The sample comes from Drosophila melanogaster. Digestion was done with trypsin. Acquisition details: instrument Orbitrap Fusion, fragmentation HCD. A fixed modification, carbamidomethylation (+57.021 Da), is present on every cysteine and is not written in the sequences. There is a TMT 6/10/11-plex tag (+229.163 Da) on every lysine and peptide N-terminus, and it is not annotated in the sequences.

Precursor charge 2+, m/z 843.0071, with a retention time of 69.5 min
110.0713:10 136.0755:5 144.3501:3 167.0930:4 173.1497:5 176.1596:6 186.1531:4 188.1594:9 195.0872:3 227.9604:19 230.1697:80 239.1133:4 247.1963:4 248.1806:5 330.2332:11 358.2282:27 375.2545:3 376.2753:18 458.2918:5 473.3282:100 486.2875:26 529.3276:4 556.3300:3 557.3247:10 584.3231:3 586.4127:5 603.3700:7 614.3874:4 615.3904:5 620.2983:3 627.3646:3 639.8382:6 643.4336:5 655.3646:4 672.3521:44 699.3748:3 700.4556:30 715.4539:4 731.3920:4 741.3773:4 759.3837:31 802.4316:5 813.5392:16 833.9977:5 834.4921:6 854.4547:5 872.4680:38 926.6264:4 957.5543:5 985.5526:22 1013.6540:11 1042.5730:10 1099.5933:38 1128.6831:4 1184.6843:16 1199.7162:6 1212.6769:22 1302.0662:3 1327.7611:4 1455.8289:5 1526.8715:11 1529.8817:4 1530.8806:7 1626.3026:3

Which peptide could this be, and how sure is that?
QQADSLLGGLPK
Assignment confidence: 0.99
Other contenders: none close

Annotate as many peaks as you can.
473.3282,y2
230.1697,intact tag
672.3521,b4
1099.5933,b9
872.4680,b6
759.3837,b5
700.4556,y5
358.2282,b1
486.2875,b2
1212.6769,b10
985.5526,b7
376.2753,y1
813.5392,y6
1184.6843,a10
330.2332,a1
1013.6540,y8
1042.5730,b8
557.3247,b3
834.4921,parent-NH3(2+)
1199.7162,y10
643.4336,y4
586.4127,y3
458.2918,a2
854.4547,b6-H2O
833.9977,parent-H2O(2+)
957.5543,a7
731.3920,a5
926.6264,y7
529.3276,a3
741.3773,b5-H2O
1128.6831,y9
556.3300,y9-NH3(2+)

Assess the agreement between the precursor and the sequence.
Calc. m/z 843.0035, error +4.2 ppm.

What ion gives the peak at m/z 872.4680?
The annotation at m/z 872.4680 is b6, which stands for the first 6 residues (QQADSL), charge 1+.

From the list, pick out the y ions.
y1, y2, y3, y4, y5, y6, y7, y8, y9 and y10.